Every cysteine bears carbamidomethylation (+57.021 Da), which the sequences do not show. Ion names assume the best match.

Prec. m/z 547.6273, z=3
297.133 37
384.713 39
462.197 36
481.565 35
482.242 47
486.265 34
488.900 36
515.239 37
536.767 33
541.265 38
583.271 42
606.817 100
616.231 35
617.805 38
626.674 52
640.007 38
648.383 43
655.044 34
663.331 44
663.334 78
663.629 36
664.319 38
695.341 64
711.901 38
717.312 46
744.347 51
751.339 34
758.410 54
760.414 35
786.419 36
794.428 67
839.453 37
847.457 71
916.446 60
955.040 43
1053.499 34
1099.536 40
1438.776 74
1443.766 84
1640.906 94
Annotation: -
Shortlist: not identified
Precursor neutral mass: 1639.860 Da

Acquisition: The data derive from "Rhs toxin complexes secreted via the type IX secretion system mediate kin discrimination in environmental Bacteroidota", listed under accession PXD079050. Species: Chryseobacterium nematophagum. Sample details: material: culture supernatant (secreted proteins); genotype: wild type; time: overnight culture; extract: TCA precipitation. Protease: trypsin. Source instrument: timsTOF HT.